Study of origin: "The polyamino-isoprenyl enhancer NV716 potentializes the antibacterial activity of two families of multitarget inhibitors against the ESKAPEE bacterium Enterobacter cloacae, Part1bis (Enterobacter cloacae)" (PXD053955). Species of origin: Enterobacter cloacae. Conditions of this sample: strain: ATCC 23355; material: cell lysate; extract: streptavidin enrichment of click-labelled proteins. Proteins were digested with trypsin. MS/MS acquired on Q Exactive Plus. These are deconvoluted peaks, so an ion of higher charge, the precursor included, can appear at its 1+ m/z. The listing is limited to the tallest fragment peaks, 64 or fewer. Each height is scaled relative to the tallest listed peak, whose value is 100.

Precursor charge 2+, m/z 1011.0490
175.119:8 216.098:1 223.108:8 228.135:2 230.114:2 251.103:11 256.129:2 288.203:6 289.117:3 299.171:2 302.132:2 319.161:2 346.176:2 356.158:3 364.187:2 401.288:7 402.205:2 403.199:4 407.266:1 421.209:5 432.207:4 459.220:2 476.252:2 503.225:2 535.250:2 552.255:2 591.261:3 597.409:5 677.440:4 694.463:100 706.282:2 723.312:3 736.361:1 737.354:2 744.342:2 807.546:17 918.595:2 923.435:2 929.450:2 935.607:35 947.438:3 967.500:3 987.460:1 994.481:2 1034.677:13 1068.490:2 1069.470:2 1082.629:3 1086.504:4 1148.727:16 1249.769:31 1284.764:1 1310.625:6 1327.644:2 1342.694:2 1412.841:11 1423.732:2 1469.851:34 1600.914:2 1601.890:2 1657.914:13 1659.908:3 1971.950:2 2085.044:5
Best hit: SYIGMGYTNVQLPPVILR
P(correct): 99%
Lower-ranked matches: -
Calculated mass: 2020.0816 Da
Mass error: +0.9 ppm
Explained intensity: 83%
Backbone bonds with an ion: 15 of 17
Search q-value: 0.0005
Protein: Glycine dehydrogenase (decarboxylating) (gcvP, A0A2T4XXP2)
Species: Enterobacter cloacae
Ion assignments: 175.119 -> y(1) | 216.098 -> int. TN | 223.108 -> a(2) | 228.135 -> int. VQ | 251.103 -> b(2) | 288.203 -> y(2) | 346.176 -> b(3)-H2O | 364.187 -> b(3) | 401.288 -> y(3) | 403.199 -> b(4)-H2O | 407.266 -> int. LPPV | 421.209 -> b(4) | 552.255 -> b(5) | 591.261 -> b(6)-H2O | 597.409 -> y(5) | 677.440 -> y(6)-NH3 | 694.463 -> y(6) | 807.546 -> y(7) | 935.607 -> y(8) | 1034.677 -> y(9) | 1068.490 -> b(10)-H2O | 1069.470 -> b(10)-NH3 | 1086.504 -> b(10) | 1148.727 -> y(10) | 1249.769 -> y(11) | 1310.625 -> b(12)-NH3 | 1327.644 -> b(12) | 1412.841 -> y(12) | 1469.851 -> y(13) | 1657.914 -> y(15)